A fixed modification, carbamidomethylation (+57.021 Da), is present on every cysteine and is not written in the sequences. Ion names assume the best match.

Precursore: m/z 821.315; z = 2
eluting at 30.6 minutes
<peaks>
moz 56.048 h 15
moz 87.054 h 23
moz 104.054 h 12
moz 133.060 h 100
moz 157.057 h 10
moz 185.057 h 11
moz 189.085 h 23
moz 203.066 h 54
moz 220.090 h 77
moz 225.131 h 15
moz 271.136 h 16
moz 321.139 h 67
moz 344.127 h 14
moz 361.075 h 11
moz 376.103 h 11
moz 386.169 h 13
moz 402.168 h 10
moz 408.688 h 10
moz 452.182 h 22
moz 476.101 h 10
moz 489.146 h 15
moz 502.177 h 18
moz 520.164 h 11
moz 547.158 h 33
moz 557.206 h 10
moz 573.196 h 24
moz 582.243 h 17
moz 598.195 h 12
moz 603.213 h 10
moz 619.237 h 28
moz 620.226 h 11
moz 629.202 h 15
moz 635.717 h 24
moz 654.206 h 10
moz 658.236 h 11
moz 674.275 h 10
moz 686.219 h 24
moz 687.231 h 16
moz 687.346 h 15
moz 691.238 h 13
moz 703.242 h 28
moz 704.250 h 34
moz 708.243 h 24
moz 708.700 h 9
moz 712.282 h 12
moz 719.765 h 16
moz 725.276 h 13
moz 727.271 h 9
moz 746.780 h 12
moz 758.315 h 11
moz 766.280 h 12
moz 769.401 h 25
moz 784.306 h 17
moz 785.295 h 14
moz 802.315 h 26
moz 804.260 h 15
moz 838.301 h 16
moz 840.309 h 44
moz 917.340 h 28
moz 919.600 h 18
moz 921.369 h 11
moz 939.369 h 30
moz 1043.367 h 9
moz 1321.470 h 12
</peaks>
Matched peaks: y1 +N (133.060) | y2 +S (220.090) | y3 +T (321.139) | y4 +M (452.182) | y7 +SGE (725.276) | y8 +D (840.309) | y9 +V (939.369) | b2 +DS (203.066) | b5 +DDN (547.158) | b7 +GV (703.242) | b8 +V (802.315) | b9 +D (917.340) | b13 (1321.470) | y6-H2O (620.226) | y7-NH3 (708.243) | y9-H2O (921.369) | b2-H2O (185.057) | b7-NH3 (686.219) | b8-H2O (784.306) | b8-NH3 (785.295) | b11-H2O (1043.367) | internal-TS (189.085) | internal-NGV (271.136) | immonium N (87.054) | immonium M (104.054)
Candidates:
1. DSDDNGVVDSGEMTSN (confidence 0.99)
PTMs: none | Chemical formula: C61H96N18O33S | Protein match: PGF-CTERM sorting domain-containing protein (HFX_2459, I3R7D4) | Protein positions: 676-691 | Taxon: Haloferax mediterranei | Order not fixed by the main ion series: D1-S2, D3-N5, G6-V7, S10-E12

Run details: The sample is from Haloferax mediterranei ATCC 33500. Sample details: strain: R-4 (ATCC 33500); material: membrane fraction (detergent micelles); genotype: wild type; treatment: anaerobic with 50 mM nitrate (denitrifying); time: 6 days anaerobic incubation; medium: 20% salt water with 0.5% yeast extract; extract: Triton X-100 solubilised membrane proteins; method: reversed-phase peptide LC, positive ESI QTOF, Auto MS/MS. The enzyme used for digestion was trypsin. Spectra were acquired by CID fragmentation.